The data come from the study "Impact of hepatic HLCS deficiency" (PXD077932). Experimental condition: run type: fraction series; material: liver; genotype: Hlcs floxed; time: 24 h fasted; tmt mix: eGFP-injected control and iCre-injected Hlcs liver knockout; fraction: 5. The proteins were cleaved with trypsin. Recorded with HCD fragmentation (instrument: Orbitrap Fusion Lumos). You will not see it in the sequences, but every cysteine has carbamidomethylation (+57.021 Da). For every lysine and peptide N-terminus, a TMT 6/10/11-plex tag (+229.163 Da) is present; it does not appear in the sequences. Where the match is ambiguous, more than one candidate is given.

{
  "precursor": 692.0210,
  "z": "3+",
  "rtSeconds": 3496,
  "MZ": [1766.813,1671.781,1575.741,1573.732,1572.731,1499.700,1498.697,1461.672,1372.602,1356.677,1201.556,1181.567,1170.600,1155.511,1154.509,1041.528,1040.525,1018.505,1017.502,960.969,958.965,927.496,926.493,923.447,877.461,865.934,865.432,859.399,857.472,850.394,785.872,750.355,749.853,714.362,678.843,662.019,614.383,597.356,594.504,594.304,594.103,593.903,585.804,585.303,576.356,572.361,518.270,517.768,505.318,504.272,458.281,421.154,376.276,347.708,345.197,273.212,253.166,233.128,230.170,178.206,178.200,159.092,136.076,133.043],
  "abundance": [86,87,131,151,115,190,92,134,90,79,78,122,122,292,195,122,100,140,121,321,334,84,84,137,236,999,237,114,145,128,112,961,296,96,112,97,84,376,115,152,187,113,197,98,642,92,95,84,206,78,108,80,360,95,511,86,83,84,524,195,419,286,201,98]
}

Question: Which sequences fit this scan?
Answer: DIRPYCYWDAEK
Certainty: confident, 99%
Alternative assignments: -

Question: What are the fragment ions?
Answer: 576.356: y3 | 230.170: whole tag | 345.197: b1 | 597.356: b3-NH3 | 376.276: y1 | 749.853: b9(2+) | 159.092: W immonium | 865.432: y11(2+) | 877.461: y5 | 505.318: y2 | 136.076: Y immonium | 857.472: b5-NH3 | 1018.505: b6-NH3 isotope | 1041.528: y6 isotope | 1017.502: b6-NH3 | 458.281: b2 | 1040.525: y6 | 133.043: C(cam) immonium | 518.270: b6(2+) isotope | 347.708: b4-NH3(2+) | 1498.697: b9 | 614.383: b3 | 517.768: b6(2+) | 253.166: y2(2+) | 421.154: int(PYC)

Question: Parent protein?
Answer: Aspartate aminotransferase, cytoplasmic (Got1, P05201), residues 155 to 166.